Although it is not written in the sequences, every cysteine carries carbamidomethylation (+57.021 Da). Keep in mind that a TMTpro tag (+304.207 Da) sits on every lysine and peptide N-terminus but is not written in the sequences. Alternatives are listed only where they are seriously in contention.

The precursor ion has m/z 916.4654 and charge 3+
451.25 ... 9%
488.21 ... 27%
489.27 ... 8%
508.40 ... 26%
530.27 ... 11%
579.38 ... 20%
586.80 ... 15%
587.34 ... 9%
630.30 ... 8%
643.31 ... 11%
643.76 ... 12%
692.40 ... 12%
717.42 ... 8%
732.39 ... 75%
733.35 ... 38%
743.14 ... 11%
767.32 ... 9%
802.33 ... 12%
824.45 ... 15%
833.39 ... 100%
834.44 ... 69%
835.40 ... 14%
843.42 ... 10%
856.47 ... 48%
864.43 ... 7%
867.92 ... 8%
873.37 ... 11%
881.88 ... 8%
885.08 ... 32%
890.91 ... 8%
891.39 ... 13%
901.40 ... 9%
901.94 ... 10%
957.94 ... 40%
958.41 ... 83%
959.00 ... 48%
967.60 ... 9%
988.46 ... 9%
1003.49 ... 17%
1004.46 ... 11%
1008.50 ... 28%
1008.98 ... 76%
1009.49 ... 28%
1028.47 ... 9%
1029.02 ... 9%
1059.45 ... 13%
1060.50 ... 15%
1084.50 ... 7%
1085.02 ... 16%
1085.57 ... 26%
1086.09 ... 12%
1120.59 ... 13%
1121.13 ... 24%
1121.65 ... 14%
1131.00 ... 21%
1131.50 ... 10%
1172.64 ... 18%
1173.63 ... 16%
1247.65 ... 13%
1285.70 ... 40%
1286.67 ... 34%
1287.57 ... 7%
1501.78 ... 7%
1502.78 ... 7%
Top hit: GPDDLWALLSEGGEGITPFPTDR 90%
Modifications: only the fixed ones
Theoretical neutral mass: 2746.3775 Da
Precursor mass error: -1.1 ppm
Intensity explained: 50%
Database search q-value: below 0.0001
Species: Streptomyces formicae
Neutral mass: 2746.374 Da
Residues whose order the peaks leave open: G1-L5, S10-E11, G12-E14, P18-F19, P20-R23
What each peak is: y(4) at 488.21; y(4) iso1 at 489.27; y(6) at 732.39; y(6) iso1 at 733.35; b(5) at 802.33; y(7) at 833.39; y(7) iso1 at 834.44; b(15)++ at 901.94; b(16)++ at 958.41; b(6) at 988.46; y(9) at 1003.49; y(9) iso1 at 1004.46; b(17)++ at 1008.98; b(7) at 1059.45; b(19)-H2O++ at 1121.65; b(8) at 1172.64; b(8) iso1 at 1173.63; b(9) at 1285.70; b(9) iso1 at 1286.67; b(11) at 1501.78; b(11) iso1 at 1502.78

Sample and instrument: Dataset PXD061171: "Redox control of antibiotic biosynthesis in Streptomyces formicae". Species of origin: Streptomyces formicae. Conditions of this sample: material: whole-cell biomass; medium: SFM agar; time: 5 days growth. The protease here was trypsin. Setup: Orbitrap Eclipse, CID. Fragment m/z values are accurate only to about 0.5.